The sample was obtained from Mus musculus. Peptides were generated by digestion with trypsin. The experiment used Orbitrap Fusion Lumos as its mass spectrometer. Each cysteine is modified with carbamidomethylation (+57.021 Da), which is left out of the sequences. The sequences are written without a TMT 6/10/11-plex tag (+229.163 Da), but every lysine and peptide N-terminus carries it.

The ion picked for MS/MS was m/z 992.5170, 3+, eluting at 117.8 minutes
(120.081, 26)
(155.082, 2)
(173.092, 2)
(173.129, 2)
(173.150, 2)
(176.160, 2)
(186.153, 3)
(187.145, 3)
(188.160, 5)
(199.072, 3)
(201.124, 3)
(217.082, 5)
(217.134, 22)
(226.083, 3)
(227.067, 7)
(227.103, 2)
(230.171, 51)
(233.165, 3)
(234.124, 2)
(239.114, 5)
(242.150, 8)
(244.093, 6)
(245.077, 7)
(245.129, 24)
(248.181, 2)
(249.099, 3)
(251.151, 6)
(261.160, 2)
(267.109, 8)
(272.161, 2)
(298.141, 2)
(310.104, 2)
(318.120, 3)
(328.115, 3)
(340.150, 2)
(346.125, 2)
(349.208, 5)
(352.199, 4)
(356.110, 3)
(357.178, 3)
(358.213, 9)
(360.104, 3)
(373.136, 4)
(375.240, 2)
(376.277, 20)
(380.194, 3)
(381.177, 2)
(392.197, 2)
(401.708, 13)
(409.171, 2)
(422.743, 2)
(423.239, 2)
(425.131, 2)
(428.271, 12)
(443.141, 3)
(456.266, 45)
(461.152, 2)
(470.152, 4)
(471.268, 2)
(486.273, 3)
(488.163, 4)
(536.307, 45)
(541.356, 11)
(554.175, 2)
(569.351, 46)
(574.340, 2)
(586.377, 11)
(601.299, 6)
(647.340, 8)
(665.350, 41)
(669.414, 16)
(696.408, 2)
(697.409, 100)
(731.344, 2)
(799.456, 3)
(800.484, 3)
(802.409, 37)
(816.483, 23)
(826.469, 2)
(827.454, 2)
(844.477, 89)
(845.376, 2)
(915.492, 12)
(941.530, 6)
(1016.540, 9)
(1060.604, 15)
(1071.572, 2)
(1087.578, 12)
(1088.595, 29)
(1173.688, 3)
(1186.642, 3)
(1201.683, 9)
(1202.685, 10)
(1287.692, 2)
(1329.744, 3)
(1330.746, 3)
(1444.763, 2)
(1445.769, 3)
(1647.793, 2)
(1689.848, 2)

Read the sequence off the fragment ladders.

Neutral precursor mass: 2974.529 Da, from m/z 992.5170 at charge 3+.

The y series goes from the C-terminus, and its starting value is water plus a proton (19.018):
y1 376.277: +357.259 = K(+229.16)
y2 536.307: +160.030 = C(+57.02)
y3 665.350: +129.043 = E
y4 802.409: +137.059 = H
y5 915.492: +113.083 = L/I
y6 1016.540: +101.048 = T
y7 1087.578: +71.038 = A
y8 1186.642: +99.064 = V
y9 1287.692: +101.050 = T
MH+ exceeds the last y ion by 1687.84, corresponding to unidentified residues

b fragments, read from the N-terminus, starting with one proton (1.007):
b2 456.266: +455.259 = perhaps E + P, after taking off the terminal +229.16 (order unknown)
b3 569.351: +113.085 = L/I
b4 697.409: +128.058 = Q
b5 844.477: +147.068 = F
b6 941.530: +97.053 = P
b7 1088.595: +147.065 = F
b8 1201.683: +113.088 = L/I
b9 1329.744: +128.061 = Q
b10 1444.763: +115.019 = D

Given the precursor mass, the b ion at 1444.763 and the y ion at 1287.692 break bonds that are 244.09 apart: perhaps D + E, or M(+15.99) + P (order unknown)

That gives [455.259 Da]LQFPFLQD[244.09 Da]TVATLHECK; these steps do not settle the rest. Any L could be I.

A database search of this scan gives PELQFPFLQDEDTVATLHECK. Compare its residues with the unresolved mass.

- (tmt)-PE: calculated 455.258, observed 455.259
- ED: calculated 244.070, observed 244.09
Calculated mass 2974.515 Da; observed 2974.529 Da.

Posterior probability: 99%
Matched peaks: 376.277 y(1), 536.307 y(2), 665.350 y(3), 802.409 y(4), 401.708 y(4)++, 915.492 y(5), 1016.540 y(6), 1087.578 y(7), 1186.642 y(8), 1287.692 y(9), 456.266 b(2), 569.351 b(3), 697.409 b(4), 844.477 b(5), 941.530 b(6), 1088.595 b(7), 1201.683 b(8), 1329.744 b(9), 1444.763 b(10), 647.340 y(3)-H2O, 826.469 b(5)-H2O, 827.454 b(5)-NH3, 1071.572 b(7)-NH3, 428.271 a(2), 541.356 a(3), 669.414 a(4), 816.483 a(5), 1060.604 a(7), 1173.688 a(8), 155.082 internal AT-H2O, 173.092 internal AT, 173.129 internal TV-CO, 199.072 internal DT-H2O, 201.124 internal TV, 217.082 internal DT, 217.134 internal FP-CO, 227.067 internal DE-H2O, 233.165 internal FL-CO, 239.114 internal HE-CO, 242.150 internal LQ, 244.093 internal QD, 245.077 internal DE, 245.129 internal FP, 249.099 internal HE-H2O, 251.151 internal LH, 261.160 internal FL, 267.109 internal HE, 272.161 internal TVA, 328.115 internal EDT-H2O, 346.125 internal EDT, 352.199 internal TLH, 357.178 internal LQD, 358.213 internal PFL, 360.104 internal DED, 373.136 internal QDE, 380.194 internal LHE, 392.197 internal FPF, 461.152 internal DEDT, 486.273 internal LQFP, 488.163 internal QDED, 601.299 internal PFLQD, 120.081 F immonium, 230.171 whole tag, 1202.685 b(8) isotope, 1330.746 b(9) isotope